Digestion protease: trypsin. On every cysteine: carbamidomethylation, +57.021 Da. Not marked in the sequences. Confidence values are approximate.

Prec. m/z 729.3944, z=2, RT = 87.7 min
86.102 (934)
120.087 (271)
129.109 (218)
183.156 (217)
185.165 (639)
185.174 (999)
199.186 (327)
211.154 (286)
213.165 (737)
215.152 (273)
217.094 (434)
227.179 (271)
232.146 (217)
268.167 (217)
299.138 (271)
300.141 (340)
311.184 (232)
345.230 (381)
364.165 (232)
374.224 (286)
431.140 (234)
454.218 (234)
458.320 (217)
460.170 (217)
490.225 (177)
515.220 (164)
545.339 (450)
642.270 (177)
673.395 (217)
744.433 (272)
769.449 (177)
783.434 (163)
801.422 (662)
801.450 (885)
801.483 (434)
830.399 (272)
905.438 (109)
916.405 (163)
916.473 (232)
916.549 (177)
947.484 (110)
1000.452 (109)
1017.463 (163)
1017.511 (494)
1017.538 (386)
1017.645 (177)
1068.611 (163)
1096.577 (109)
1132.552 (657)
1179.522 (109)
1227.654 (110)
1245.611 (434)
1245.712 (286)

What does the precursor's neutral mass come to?
It comes to 1456.774 Da, via (m/z − 1.00728) × 2.

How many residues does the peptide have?
Residues: 14.

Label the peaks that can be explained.
y2 (232.146) | y3 (345.230) | y4 (458.320) | y5 (545.339) | y6 (673.395) | y7 (744.433) | y8 (801.450) | y9 (916.473) | y10 (1017.538) | y11 (1132.552) | y12 (1245.611) | b2 (213.165) | y8-H2O (783.434) | y12-H2O (1227.654) | b11-NH3 (1096.577) | a2 (185.165)

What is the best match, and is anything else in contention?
{"VILDTDGAQSLLGR": "99%"}

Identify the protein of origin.
DNA translocase FtsK (ftsK, O25722, Helicobacter pylori), residues 723 to 736.

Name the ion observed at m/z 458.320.
The identity of the m/z 458.320 peak is y4: the last 4 residues (LLGR), charge 1+.